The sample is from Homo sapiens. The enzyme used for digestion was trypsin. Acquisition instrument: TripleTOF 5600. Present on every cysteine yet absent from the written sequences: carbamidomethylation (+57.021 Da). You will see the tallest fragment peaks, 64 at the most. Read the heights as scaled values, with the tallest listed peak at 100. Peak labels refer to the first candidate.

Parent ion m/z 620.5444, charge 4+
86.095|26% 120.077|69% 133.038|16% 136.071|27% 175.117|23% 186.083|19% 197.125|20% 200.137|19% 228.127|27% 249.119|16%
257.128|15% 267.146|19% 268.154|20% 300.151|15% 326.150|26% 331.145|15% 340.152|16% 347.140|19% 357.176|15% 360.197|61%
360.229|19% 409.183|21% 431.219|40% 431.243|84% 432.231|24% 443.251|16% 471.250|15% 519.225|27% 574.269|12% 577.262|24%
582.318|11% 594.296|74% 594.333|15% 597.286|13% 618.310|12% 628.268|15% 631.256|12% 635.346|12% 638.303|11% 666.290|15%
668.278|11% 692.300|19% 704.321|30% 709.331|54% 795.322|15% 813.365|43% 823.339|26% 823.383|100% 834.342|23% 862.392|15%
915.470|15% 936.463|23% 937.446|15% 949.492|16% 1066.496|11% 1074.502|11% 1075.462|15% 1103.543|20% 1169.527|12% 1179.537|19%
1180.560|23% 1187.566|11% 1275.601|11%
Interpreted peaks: 175.117 y1 +R, 360.197 y3 +GQ, 431.243 y4 +A, 594.296 y5 +Y, 709.331 y6 +D, 823.383 y7 +N, 936.463 y8 +L, 1179.537 y10 +NE, 249.119 b2 +FT, 666.290 b6, 813.365 b7 +F, 1187.566 b10 +FNI, 577.262 y5-NH3, 692.300 y6-NH3, 1275.601 y11-NH3, 638.303 y11-NH3²⁺, 1169.527 b10-H2O, 331.145 CVA internal, 347.140 SCV internal, 357.176 LNE internal, 86.095 Imm-L/I
Call: FTSCVAFFNILNELNDYAGQR, probability 0.99
Modifications: only the fixed ones | Chemical formula: C111H163N29O34S | Calculated monoisotopic mass: 2478.1638 Da | Explained intensity: 45% | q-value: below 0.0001 | From protein: Formin-binding protein 1-like (FNBP1L, Q5T0N5) | Residues: 66-86 | Taxon: Homo sapiens | Observed mass: 2478.148 Da